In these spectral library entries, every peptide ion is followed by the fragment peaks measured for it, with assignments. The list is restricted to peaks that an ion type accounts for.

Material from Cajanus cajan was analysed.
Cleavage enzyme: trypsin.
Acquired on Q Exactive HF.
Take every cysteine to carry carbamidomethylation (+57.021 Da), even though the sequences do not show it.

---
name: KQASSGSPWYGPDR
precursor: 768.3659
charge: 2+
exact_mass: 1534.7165
msms:
  136.076: 1  # imm(Y)
  155.082: 3  # int. GP
  158.092: 1  # y1-NH3
  172.108: 3  # int. QA-CO
  175.119: 27  # y1
  200.103: 7  # int. QA
  213.087: 1  # int. PD
  239.150: 19  # b2-H2O
  240.134: 20  # b2-NH3
  256.144: 4  # int. PW-CO
  257.161: 9  # b2
  270.108: 3  # int. GPD
  273.120: 1  # y2-NH3
  284.139: 6  # int. PW
  287.135: 2  # int. QAS
  310.187: 5  # b3-H2O
  311.171: 5  # b3-NH3
  328.197: 6  # b3
  370.171: 3  # y3-NH3
  387.198: 4  # y3
  397.219: 1  # b4-H2O
  415.230: 2  # b4
  427.194: 5  # y4-NH3
  444.220: 24  # y4
  445.712: 3  # y7^2
  447.203: 2  # int. PWY
  502.264: 1  # b5
  559.284: 1  # b6
  590.258: 5  # y5-NH3
  607.283: 14  # y5
  628.304: 1  # b7-H2O
  646.317: 5  # b7
  695.311: 6  # y13-H2O^2
  716.306: 1  # int. PWYGPD
  759.362: 3  # prec-H2O^2
  759.859: 5  # prec-NH3^2
  793.363: 5  # y6
  873.389: 3  # y7-NH3
  890.415: 43  # y7
  977.446: 10  # y8
  1034.469: 24  # y9
  1092.507: 2  # b10
  1103.492: 2  # y10-H2O
  1121.501: 29  # y10
  1190.530: 4  # y11-H2O
  1208.533: 48  # y11
  1261.559: 7  # y12-H2O
  1279.570: 100  # y12
  1389.619: 5  # y13-H2O
  1390.606: 19  # y13-NH3
  1407.628: 25  # y13
Estimated confidence: 99%

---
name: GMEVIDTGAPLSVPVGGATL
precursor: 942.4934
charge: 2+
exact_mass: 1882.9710
msms:
  132.102: 3  # y1
  161.074: 12  # a2
  169.133: 18  # int. VP-CO
  173.092: 4  # int. AT
  183.149: 4  # int. PL-CO
  189.069: 15  # b2
  197.128: 10  # int. VP
  211.144: 4  # int. PL
  212.103: 3  # int. TGA-H2O
  215.139: 3  # y2-H2O
  217.082: 3  # int. DT
  229.118: 3  # int. EV
  230.114: 4  # int. TGA
  233.150: 18  # y2
  254.149: 17  # int. PVG
  261.090: 3  # int. ME
  286.176: 2  # y3-H2O
  287.135: 18  # int. GGAT
  311.171: 8  # int. PVGG
  318.111: 26  # b3
  343.197: 3  # y4-H2O
  382.208: 29  # int. PVGGA
  397.245: 6  # int. PLSV
  400.218: 12  # y5-H2O
  417.179: 19  # b4
  418.230: 9  # y5
  483.257: 16  # int. PVGGAT
  530.265: 3  # b5
  596.341: 24  # y7-H2O
  614.350: 100  # y7
  746.341: 4  # b7
  856.384: 9  # b9-H2O
  874.395: 12  # b9
  992.582: 3  # y11-H2O
  1010.585: 20  # y11
Estimated confidence: 99%

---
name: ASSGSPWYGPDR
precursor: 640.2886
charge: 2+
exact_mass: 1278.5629
msms:
  131.082: 5  # a2
  136.076: 2  # imm(Y)
  141.066: 1  # b2-H2O
  145.061: 5  # int. SG
  147.076: 1  # int. SS-CO
  155.081: 1  # int. GP
  157.061: 2  # int. SS-H2O
  158.092: 2  # y1-NH3
  159.076: 5  # b2
  159.092: 3  # imm(W)
  167.081: 1  # int. SP-H2O
  175.071: 3  # int. SS
  175.119: 20  # y1
  185.092: 1  # int. SP
  214.082: 7  # int. SSG-H2O
  228.098: 5  # b3-H2O
  232.093: 4  # int. SSG
  256.144: 10  # int. PW-CO
  270.108: 2  # int. GPD
  273.119: 1  # y2-NH3
  284.139: 15  # int. PW
  285.119: 4  # b4-H2O
  303.130: 1  # b4
  370.172: 4  # y3-NH3
  372.151: 4  # b5-H2O
  387.198: 6  # y3
  390.162: 2  # b5
  427.194: 5  # y4-NH3
  444.220: 36  # y4
  445.711: 14  # y7^2
  447.203: 3  # int. PWY
  480.223: 2  # y8-H2O^2
  489.227: 1  # y8^2
  504.223: 1  # int. PWYG
  508.732: 1  # y9-H2O^2
  552.248: 1  # y10-H2O^2
  590.258: 5  # y5-NH3
  607.284: 46  # y5
  716.306: 2  # int. PWYGPD
  776.340: 2  # y6-NH3
  793.363: 25  # y6
  872.403: 2  # y7-H2O
  873.391: 4  # y7-NH3
  890.416: 100  # y7
  959.439: 1  # y8-H2O
  977.447: 11  # y8
  1016.458: 3  # y9-H2O
  1034.469: 18  # y9
  1103.492: 2  # y10-H2O
  1121.501: 20  # y10
  1208.538: 2  # y11
Estimated confidence: 99%